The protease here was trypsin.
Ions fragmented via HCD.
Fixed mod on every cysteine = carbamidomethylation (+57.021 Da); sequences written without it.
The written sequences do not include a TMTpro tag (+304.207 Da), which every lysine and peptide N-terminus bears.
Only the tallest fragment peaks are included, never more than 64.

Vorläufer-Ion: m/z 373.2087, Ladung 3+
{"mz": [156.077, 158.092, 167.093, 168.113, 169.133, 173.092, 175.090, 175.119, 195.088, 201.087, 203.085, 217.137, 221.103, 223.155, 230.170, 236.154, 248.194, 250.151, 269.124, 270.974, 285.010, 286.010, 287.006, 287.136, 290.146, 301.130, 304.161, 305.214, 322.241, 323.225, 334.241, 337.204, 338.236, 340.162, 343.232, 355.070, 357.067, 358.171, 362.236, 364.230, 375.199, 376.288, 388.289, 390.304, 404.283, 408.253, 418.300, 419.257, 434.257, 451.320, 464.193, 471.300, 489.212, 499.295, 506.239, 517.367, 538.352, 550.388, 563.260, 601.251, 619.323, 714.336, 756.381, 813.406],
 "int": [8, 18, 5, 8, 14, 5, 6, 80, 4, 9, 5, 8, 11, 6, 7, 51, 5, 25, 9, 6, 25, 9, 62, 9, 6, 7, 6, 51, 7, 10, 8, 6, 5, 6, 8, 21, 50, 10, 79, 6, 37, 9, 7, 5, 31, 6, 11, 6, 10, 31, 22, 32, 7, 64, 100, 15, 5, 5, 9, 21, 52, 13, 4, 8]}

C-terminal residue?
The residue is arginine (R).

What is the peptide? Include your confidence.
GHLMAER (99%)

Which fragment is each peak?
158.092 y1-NH3 | 173.092 internal-AE-CO | 175.090 internal-MA-CO | 175.119 y1 | 201.087 internal-AE | 203.085 internal-MA | 250.151 b2²⁺ | 287.136 y2-NH3 | 304.161 y2 | 305.214 whole tag | 334.241 a1 | 358.171 y3-NH3 | 362.236 b1 | 375.199 y3 | 471.300 a2 | 489.212 y4-NH3 | 499.295 b2 | 506.239 y4 | 619.323 y5 | 756.381 y6

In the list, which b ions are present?
b1 and b2.

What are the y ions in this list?
y1, y2, y3, y4, y5 and y6.